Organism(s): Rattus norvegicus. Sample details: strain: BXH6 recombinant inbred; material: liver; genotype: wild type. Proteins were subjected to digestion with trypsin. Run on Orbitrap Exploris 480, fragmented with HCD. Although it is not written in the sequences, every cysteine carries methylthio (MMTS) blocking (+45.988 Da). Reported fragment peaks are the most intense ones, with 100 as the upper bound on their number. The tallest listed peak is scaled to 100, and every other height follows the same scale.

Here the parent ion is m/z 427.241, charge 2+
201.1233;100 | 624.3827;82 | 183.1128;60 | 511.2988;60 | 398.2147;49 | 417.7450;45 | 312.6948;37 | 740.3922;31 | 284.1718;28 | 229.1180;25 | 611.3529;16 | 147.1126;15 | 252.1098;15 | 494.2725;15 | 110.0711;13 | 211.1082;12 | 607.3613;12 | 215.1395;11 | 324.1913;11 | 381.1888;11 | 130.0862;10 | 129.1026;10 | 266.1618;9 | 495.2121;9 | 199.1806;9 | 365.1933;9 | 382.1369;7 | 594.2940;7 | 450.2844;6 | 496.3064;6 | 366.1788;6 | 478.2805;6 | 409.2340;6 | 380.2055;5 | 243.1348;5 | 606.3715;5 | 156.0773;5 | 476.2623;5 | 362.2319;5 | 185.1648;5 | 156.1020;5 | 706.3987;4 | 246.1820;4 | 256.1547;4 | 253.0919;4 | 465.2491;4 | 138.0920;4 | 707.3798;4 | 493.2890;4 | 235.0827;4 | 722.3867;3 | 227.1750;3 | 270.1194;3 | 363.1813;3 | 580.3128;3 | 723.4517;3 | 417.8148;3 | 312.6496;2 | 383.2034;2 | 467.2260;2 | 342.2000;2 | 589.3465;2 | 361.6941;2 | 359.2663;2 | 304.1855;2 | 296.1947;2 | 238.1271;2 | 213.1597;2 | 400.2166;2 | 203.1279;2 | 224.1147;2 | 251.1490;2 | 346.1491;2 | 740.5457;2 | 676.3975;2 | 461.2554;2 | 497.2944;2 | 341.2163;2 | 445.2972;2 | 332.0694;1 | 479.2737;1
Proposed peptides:
1. IEDHIVK [90%]
Mods: none; Chemical formula: C38H64N10O12; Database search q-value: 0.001; From protein: Insulin-degrading enzyme (Ide, P35559)
Peak labels: 110.0711 is imm. H, 129.1026 is y1-18, 130.0862 is y1-17, 147.1126 is y1, 215.1395 is a2, 243.1348 is b2, 246.1820 is y2, 359.2663 is y3, 361.6941 is y6-18(2+), 611.3529 is y5, 707.3798 is b6, 722.3867 is y6-18, 740.3922 is y6
Likely co-fragmented peptide: EVLLNHK [z=2] - 229.1180 is b2, 284.1718 is y2, 398.2147 is y3, 511.2988 is y4, 624.3827 is y5, 723.4517 is y6